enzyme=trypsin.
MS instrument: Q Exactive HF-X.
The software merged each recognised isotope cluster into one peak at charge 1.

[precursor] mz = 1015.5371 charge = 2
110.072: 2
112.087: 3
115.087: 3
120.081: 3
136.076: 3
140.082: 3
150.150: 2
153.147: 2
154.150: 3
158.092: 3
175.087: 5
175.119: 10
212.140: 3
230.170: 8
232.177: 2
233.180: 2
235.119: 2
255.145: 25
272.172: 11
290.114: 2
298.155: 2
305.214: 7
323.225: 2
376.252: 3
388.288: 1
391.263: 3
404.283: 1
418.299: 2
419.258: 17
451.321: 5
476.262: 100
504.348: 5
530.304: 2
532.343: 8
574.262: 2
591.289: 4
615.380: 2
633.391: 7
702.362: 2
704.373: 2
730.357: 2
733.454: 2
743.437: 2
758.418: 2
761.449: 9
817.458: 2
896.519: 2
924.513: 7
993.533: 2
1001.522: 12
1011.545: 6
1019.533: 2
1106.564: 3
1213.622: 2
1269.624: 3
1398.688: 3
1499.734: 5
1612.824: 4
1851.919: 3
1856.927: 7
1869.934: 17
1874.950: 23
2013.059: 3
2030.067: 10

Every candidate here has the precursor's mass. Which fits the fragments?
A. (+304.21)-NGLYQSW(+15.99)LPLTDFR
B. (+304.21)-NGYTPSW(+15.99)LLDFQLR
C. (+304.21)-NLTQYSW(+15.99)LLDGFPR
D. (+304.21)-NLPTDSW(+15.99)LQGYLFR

C, which is (+304.21)-NLTQYSW(+15.99)LLDGFPR.

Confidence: 90%
Assignments:
m/z 175.119: y1
m/z 272.172: y2
m/z 476.262: y4
m/z 591.289: y5
m/z 704.373: y6
m/z 817.458: y7
m/z 1019.533: y8
m/z 1106.564: y9
m/z 1269.624: y10
m/z 419.258: b1
m/z 532.343: b2
m/z 633.391: b3
m/z 761.449: b4
m/z 924.513: b5
m/z 1011.545: b6
m/z 1213.622: b7
m/z 158.092: y1-NH3
m/z 255.145: y2-NH3
m/z 574.262: y5-NH3
m/z 1001.522: y8-H2O
m/z 615.380: b3-H2O
m/z 743.437: b4-H2O
m/z 993.533: b6-H2O
m/z 391.263: a1
m/z 504.348: a2
m/z 733.454: a4
m/z 896.519: a5
m/z 2030.067: prec
m/z 290.114: internal SW(+15.99)
m/z 112.087: imm. R-NH3
m/z 120.081: imm. F
m/z 136.076: imm. Y
m/z 305.214: tag ion